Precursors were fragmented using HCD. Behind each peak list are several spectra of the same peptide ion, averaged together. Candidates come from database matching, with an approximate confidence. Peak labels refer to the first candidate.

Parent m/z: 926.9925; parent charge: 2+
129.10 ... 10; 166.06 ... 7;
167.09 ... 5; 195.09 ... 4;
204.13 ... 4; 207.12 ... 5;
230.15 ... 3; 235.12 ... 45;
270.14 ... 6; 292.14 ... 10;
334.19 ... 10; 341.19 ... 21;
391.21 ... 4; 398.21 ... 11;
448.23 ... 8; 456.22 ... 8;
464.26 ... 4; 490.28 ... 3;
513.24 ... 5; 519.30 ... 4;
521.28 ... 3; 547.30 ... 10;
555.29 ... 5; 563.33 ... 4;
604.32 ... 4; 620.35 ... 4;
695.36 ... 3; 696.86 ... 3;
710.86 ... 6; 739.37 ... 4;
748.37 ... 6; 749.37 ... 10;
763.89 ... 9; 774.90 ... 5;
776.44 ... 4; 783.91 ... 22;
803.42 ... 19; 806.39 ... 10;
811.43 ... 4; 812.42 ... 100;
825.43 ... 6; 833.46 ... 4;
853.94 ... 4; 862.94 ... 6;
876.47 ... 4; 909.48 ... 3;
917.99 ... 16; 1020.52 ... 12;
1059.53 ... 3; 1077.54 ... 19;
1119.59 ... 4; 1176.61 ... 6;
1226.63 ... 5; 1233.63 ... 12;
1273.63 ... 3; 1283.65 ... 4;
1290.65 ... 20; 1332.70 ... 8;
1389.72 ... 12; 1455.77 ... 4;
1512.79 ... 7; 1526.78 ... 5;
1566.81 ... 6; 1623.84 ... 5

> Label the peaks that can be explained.
- y1-H2O, 129.10
- internal HG-CO, 167.09
- internal HG, 195.09
- y2, 204.13
- internal PH-CO, 207.12
- b2, 230.15
- internal PH, 235.12
- internal PHV, 334.19
- y3, 341.19
- internal PHVN, 448.23
- y4, 456.22
- b4, 464.26
- internal PHVNV, 547.30
- y5, 555.29
- b5, 563.33
- internal PHVNVG, 604.32
- y13 2+, 695.36
- y6, 749.37
- y14 2+, 763.89
- b7, 776.44
- y15-H2O 2+, 803.42
- y7, 806.39
- y15 2+, 812.42
- b15 2+, 825.43
- b8, 833.46
- b16 2+, 853.94
- y16 2+, 876.47
- prec-H2O 2+, 917.99
- y9, 1020.52
- y10-H2O, 1059.53
- y10, 1077.54
- y11, 1176.61
- y12-NH3, 1273.63
- y12, 1290.65
- y13, 1389.72
- b14, 1512.79
- y14, 1526.78
- y15, 1623.84

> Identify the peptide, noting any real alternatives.
1. TKPHVNVGTIGH(+57.02)VDHGK (95%)

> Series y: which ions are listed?
y2, y3, y4, y5, y6, y7, y9, y10, y11, y12, y13, y14, y15 and y16.

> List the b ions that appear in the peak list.
b2, b4, b5, b7, b8, b14, b15 and b16.

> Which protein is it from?
Elongation factor Tu 2 (tufB, P0CE48), residues 9 to 25; the same sequence is also encoded elsewhere (other genes: 1).